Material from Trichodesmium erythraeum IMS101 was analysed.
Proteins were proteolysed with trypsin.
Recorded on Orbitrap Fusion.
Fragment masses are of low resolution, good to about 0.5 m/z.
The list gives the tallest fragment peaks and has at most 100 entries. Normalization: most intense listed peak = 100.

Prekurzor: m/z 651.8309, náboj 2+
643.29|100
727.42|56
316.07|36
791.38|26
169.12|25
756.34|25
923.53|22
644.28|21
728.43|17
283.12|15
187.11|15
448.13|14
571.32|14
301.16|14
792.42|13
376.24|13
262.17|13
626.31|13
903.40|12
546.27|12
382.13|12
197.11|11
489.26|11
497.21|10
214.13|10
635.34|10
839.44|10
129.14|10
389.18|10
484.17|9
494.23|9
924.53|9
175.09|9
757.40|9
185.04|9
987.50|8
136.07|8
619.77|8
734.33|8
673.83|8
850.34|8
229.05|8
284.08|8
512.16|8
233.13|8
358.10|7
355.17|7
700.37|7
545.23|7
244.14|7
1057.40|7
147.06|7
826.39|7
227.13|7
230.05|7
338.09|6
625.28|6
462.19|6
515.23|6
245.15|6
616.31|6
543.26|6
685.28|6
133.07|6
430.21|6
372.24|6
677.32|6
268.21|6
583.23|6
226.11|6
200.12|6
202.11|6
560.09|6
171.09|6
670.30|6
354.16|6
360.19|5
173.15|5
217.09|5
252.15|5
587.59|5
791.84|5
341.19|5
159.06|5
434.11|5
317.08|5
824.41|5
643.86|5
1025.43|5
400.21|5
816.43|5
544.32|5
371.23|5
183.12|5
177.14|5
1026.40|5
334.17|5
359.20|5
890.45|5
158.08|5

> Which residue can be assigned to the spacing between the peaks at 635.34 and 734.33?
The two peaks differ by 98.99; this matches valine (V), residue mass 99.07.

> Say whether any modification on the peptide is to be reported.
Yes, it carries cyclisation to pyroglutamate on the N-terminus, oxidation on M3 and oxidation on M8.

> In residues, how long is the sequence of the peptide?
Its length is 12 residues.

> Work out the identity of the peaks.
y1 = 175.09, y3 = 389.18, y5 = 635.34, y6 = 734.33, y7 = 791.38, y8 = 890.45, y9 = 987.50, b2 = 169.12, b3 = 316.07, b5 = 512.16, y1-NH3 = 158.08, y3-H2O = 371.23, y3-NH3 = 372.24, a5 = 484.17, b5-H2O or y9++ = 494.23, precursor-H2O++ = 643.29

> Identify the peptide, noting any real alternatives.
(pyro)-QGM(ox)PVGVM(ox)VTLR
ID confidence: 99%
Other candidates: -